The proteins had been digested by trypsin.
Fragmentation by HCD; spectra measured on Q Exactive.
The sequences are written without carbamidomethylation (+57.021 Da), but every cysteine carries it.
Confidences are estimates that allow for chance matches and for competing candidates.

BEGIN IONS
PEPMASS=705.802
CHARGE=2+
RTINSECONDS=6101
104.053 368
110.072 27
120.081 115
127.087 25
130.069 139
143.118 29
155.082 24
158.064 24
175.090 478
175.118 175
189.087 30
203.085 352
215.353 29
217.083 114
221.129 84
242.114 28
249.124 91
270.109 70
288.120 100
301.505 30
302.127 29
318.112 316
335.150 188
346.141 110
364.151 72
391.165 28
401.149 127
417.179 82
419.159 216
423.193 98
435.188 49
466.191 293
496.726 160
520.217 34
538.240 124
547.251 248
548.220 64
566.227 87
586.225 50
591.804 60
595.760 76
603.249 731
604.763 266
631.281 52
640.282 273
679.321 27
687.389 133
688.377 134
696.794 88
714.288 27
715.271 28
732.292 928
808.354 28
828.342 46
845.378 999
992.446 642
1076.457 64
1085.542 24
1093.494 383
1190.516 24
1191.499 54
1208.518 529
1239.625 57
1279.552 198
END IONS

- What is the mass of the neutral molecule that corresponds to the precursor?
  The neutral mass is 1409.589 Da, from (m/z − 1.00728) × 2.

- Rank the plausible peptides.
  MADTFLEHMCR, secure, 99%

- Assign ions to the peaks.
  y1 at 175.118, y2 at 335.150, y3 at 466.191, y4 at 603.249, y5 at 732.292, y6 at 845.378, y6(2+) at 423.193, y7 at 992.446, y7(2+) at 496.726, y8 at 1093.494, y8(2+) at 547.251, y9 at 1208.518, y9(2+) at 604.763, y10 at 1279.552, y10(2+) at 640.282, b2 at 203.085, b3 at 318.112, b4 at 419.159, b5 at 566.227, b7 at 808.354, b9 at 1076.457, y4-17 at 586.225, y5-18 at 714.288, y5-17 at 715.271, y8-18(2+) at 538.240, y9-18 at 1190.516, y9-17 at 1191.499, y9-18(2+) at 595.760, y10-18(2+) at 631.281, b4-18 at 401.149, b5-18 at 548.220, a2 at 175.090, a4 at 391.165, p-18(2+) at 696.794, internal-DT-28 at 189.087, internal-DT at 217.083, internal-TF-28 at 221.129, internal-TF at 249.124, internal-ADT-18 at 270.109, internal-ADT at 288.120, internal-DTF-18 at 346.141, internal-DTF at 364.151, internal-ADTF at 435.188, Imm-M at 104.053, Imm-H at 110.072, Imm-F at 120.081

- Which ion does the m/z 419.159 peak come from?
  The ion b4 accounts for m/z 419.159: the first 4 residues (MADT), charge 1+.

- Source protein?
  Pyruvate kinase PKM (PKM, P00548, Gallus gallus), residues 21 to 31; number of other genes with the same peptide: 11.

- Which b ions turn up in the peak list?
  b2, b3, b4, b5, b7 and b9.

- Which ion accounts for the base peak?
  The ion y6 gives the peak at m/z 845.378; it corresponds to the last 6 residues (LEHMCR), charge 1+.